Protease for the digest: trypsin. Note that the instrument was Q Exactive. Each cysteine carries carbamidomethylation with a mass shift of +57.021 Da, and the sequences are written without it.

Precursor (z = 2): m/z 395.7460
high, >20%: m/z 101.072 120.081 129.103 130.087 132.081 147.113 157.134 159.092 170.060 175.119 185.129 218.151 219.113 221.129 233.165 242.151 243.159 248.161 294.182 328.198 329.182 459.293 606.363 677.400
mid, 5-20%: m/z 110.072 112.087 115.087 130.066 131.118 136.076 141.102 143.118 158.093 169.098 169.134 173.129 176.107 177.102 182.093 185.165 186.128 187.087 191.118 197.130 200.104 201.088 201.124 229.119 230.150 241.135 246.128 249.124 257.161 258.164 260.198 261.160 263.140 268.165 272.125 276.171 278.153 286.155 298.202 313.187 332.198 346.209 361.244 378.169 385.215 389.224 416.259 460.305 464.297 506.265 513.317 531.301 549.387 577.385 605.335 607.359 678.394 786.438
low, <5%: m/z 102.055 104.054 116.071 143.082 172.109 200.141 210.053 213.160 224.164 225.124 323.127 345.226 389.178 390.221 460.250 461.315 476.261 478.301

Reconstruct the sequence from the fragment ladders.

Charge 2+ and m/z 395.7460 put the neutral mass of the precursor at 789.477 Da.

y series, C-terminal residue first, counted from water plus a proton (19.018):
y1 147.113: +128.095 = K
y2 218.151: +71.038 = A
y3 346.209: +128.058 = Q
y4 459.293: +113.084 = L/I
y5 606.363: +147.070 = F
y6 677.400: +71.037 = A
MH+ - last y ion: 113.08 = L/I

b-ion ladder, read starting at the N-terminus, from a single proton (1.007):
b2 185.129: +184.122 = a gap consistent with A + L/I
b3 332.198: +147.069 = F

Answer: the peptide is IAFLQAK, with calculated mass 789.475 Da. Note that the steps do not separate L from I.

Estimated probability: 99%
Assigned peaks:
147.113  y1
218.151  y2
346.209  y3
459.293  y4
230.150  y4^2+
606.363  y5
677.400  y6
185.129  b2
332.198  b3
129.103  y1-H2O
130.087  y1-NH3
200.141  y2-H2O
201.124  y2-NH3
328.198  y3-H2O
329.182  y3-NH3
157.134  a2
313.187  int(LQA)
101.072  imm. Q
120.081  imm. F